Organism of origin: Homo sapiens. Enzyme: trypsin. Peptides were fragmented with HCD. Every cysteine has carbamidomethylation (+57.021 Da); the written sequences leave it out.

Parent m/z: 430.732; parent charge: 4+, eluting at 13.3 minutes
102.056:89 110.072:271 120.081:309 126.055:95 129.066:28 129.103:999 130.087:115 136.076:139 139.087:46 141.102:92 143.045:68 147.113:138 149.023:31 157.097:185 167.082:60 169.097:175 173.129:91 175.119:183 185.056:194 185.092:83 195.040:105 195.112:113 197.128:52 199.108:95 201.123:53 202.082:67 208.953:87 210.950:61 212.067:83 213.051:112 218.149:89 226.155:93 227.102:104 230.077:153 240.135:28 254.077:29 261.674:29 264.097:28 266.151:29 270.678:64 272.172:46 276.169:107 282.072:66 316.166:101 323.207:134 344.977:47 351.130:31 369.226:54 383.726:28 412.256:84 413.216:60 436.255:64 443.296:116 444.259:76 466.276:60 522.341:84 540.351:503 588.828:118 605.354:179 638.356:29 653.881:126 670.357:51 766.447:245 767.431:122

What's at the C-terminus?
Lysine, K.

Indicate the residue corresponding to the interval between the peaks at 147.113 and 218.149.
The two peaks differ by 71.036; this matches alanine (A), residue mass 71.037.

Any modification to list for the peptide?
No, none to report.

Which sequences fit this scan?
DNSPPPAFKPEPPKAK (firm)

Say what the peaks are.
147.11: y1, 218.15: y2, 443.30: y4, 540.35: y5, 270.68: y5^2, 766.45: y7, 383.73: y7^2, 605.35: y11^2, 653.88: y12^2, 436.26: y12^3, 230.08: b2, 129.10: y1-H2O, 130.09: y1-NH3, 201.12: y2-NH3, 212.07: b2-H2O, 213.05: b2-NH3, 202.08: a2, 266.15: int(PPA), 316.17: int(PAF), 323.21: int(PPK), 413.22: int(PPAF), 444.26: int(PAFK), 670.36: int(PAFKPE), 102.06: imm(E), 120.08: imm(F)

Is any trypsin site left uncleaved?
1 altogether: after K14.